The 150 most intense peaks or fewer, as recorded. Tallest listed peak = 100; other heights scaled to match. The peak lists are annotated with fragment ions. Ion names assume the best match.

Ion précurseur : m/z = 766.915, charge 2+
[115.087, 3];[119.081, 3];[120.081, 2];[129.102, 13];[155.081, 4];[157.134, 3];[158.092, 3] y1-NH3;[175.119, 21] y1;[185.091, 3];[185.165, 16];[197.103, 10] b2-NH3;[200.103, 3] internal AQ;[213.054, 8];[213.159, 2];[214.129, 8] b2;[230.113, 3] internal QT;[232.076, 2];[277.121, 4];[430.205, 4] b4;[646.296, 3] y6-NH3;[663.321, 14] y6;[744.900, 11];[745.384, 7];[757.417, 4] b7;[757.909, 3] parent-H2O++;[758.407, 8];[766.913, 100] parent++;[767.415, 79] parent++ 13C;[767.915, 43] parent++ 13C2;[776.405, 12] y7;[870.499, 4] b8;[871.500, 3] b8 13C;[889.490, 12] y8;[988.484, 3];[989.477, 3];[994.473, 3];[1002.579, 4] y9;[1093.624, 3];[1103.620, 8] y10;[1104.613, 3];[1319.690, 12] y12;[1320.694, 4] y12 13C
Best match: GRSETLLLGAQTMR
How sure: 99%
Mods: none; Theoretical neutral mass: 1531.8141 Da; Intensity explained: 78%; Bonds covered: 7 of 13; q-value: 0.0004; Stretches of unproven order: G1-R2, S3-E4, G9-M13

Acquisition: This one is from Hyphomicrobium sp. MC8b. Sample conditions: strain: MC8b; material: cells; medium: mineral minimal medium; time: exponential phase; genome: PRJEB40967. Peptides were generated by digestion with trypsin. Instrument | Q Exactive HF.